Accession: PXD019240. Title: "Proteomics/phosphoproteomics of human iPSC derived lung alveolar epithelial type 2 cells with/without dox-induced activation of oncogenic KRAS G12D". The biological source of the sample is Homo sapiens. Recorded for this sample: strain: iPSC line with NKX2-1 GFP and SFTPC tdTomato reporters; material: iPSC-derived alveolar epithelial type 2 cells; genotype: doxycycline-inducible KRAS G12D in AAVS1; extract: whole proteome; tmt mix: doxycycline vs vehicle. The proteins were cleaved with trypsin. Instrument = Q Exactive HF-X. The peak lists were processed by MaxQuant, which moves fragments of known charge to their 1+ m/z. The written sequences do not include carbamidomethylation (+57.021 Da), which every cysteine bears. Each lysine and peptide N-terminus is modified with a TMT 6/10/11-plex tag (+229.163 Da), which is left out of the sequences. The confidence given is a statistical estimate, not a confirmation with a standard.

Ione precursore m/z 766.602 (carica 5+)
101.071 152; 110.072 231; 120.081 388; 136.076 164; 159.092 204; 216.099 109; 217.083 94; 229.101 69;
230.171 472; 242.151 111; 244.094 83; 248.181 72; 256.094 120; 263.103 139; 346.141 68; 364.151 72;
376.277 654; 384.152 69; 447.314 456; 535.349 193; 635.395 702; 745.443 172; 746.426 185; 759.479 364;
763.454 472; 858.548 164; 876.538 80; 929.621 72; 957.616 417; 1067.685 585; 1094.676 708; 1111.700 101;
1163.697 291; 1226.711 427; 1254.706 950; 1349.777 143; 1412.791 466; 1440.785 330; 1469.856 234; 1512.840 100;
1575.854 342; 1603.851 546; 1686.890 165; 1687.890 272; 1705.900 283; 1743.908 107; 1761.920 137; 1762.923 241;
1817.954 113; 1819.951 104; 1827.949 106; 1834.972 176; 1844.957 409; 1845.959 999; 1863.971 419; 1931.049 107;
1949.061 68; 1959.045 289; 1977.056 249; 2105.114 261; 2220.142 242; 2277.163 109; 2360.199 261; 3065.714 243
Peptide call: KGDVVHCWYTGTLQDGTVFDTNIQTSAK (0.90)
PTMs: only the fixed ones
Molecular formula: C161[13C]12H269N40[15N]3O52S
Intensity explained: 66%
Backbone bonds with an ion: 13 of 27
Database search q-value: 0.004
Protein match: Peptidyl-prolyl cis-trans isomerase FKBP3 (FKBP3, Q00688)
Residues the ladder does not order: K1-D3, T10-G11, T12-N22, T25-S26
Annotation:
101.071 immonium Q
110.072 immonium H
120.081 immonium F
136.076 immonium Y
159.092 immonium W
216.099 int TN
217.083 int DT
230.171 cleaved tag
242.151 int LQ
244.094 int QD
263.103 int FD
346.141 int FDT-H2O
364.151 int FDT
376.277 y1+
447.314 y2+
635.395 y4+
745.443 y5-H2O+
746.426 y5-NH3+
759.479 b3+
763.454 y5+
858.548 b4+
876.538 y6+
929.621 a5+
957.616 b5+
1094.676 b6+
1226.711 a7+
1254.706 b7+
1412.791 a8+
1440.785 b8+
1575.854 a9+
1603.851 b9+
1686.890 b10-H2O+
1687.890 b10-H2O+ isotope
1743.908 b11-H2O+
1761.920 b11+
1762.923 b11+ isotope
1844.957 b12-H2O+
2360.199 b17-NH3+